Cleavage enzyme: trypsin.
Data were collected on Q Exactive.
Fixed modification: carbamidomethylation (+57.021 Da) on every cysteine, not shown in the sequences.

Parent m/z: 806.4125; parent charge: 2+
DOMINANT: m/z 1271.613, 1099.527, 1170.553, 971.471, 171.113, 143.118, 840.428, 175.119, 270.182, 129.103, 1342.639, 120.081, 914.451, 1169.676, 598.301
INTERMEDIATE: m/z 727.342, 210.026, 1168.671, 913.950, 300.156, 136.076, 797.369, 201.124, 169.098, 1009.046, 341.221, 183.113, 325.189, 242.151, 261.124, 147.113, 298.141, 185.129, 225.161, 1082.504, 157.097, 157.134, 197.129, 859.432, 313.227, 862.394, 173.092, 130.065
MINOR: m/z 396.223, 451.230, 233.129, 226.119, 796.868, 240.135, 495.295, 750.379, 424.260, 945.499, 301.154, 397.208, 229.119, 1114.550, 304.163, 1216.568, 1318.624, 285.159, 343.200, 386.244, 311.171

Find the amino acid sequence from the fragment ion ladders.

Precursor at m/z 806.4125 and 2+, hence neutral mass 1610.810 Da.

Take water plus a proton (19.018) as the start and read the y series from the C-terminus:
y1 175.119: +156.101 = R
y2 304.163: +129.044 = E
y3 451.230: +147.067 = F
y4 598.301: +147.071 = F
y5 727.342: +129.041 = E
y6 840.428: +113.086 = L/I
y7 971.471: +131.043 = M
y8 1099.527: +128.056 = Q
y9 1170.553: +71.026 = A
y10 1271.613: +101.060 = T
y11 1342.639: +71.026 = A
Delta (MH+ - last y): 269.18 = a gap that fits L/I + R (order open)

b series, read from the N-terminus, beginning at a proton (1.007):
b ion 157.097: +156.090 = a gap that fits R, or G + V (order open)
b ion 270.182: +113.085 = L/I
b ion 341.221: +71.039 = A

Putting the steps together: <gap 156.090>LATAQMLEFFER. This is not a full sequence. Any L could be I.

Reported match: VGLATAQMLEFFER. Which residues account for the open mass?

156.090 = VG (calculated 156.090)
Its calculated mass is 1610.813 Da, and the precursor gives 1610.810.

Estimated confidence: 99%
Peaks accounted for: y1 at 175.12 | y2 at 304.16 | y3 at 451.23 | y4 at 598.30 | y5 at 727.34 | y6 at 840.43 | y7 at 971.47 | y8 at 1099.53 | y9 at 1170.55 | y10 at 1271.61 | y11 at 1342.64 | b2 at 157.10 | b3 at 270.18 | b4 at 341.22 | y8-NH3 at 1082.50 | b5-H2O at 424.26 | b6-H2O at 495.30 | a2 at 129.10 | a4 at 313.23 | int. GL-CO at 143.12 | int. LA-CO at 157.13 | int. GL at 171.11 | int. AT at 173.09 | int. LA at 185.13 | int. GLA at 242.15 | int. GLAT at 343.20 | imm(F) at 120.08